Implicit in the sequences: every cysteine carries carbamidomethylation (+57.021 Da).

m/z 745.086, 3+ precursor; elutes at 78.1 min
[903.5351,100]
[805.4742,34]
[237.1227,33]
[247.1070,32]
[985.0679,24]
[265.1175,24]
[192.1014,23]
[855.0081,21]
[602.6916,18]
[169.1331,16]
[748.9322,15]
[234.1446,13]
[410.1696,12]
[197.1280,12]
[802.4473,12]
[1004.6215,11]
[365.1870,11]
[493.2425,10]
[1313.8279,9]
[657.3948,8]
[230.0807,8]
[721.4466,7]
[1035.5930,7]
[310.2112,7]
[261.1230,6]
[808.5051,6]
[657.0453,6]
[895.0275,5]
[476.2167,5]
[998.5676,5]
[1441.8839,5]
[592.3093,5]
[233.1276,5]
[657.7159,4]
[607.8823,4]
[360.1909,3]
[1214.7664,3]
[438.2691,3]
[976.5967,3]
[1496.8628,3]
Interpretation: YTYPVLTQLRPVPLVQMSK
Est. probability: 99%
Modified residues: none
Elemental formula: C104H169N25O27S
Calculated mass: 2232.2340 Da
Protein match: NAD(P)-binding domain-containing protein (Esi_0120_0054, D7FIH3)
Location: 904-922
Species: Ectocarpus siliculosus
Neutral mass: 2232.236 Da
Fragment ions: y2 +SK (234.1446), y3 +M (365.1870), y4 +Q (493.2425), y5 +V (592.3093), y7 +PL (802.4473), y9 +PV (998.5676), y13 (1496.8628), y13^2 (748.9322), y14^2 +L (805.4742), y15^2 +V (855.0081), y16^2 +P (903.5351), y16^3 (602.6916), y17^2 +Y (985.0679), y17^3 (657.0453), y18^2 +T (1035.5930), b2 +YT (265.1175), y4-NH3 (476.2167), y16-NH3^2 (895.0275), b2-H2O (247.1070), b3-H2O (410.1696), a2 (237.1227), int PV-CO (169.1331), int PV (197.1280), int YP-CO (233.1276), int YP (261.1230), int PVL (310.2112), int YPV (360.1909), int PLVQ (438.2691)

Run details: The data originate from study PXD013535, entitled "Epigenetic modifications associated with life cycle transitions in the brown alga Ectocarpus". Taxonomy: Ectocarpus siliculosus. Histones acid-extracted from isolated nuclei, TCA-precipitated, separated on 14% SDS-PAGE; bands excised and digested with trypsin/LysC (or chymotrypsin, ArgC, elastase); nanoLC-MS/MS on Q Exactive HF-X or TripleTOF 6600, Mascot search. Digestion protease: trypsin. Acquisition details: instrument Q Exactive HF-X, fragmentation HCD.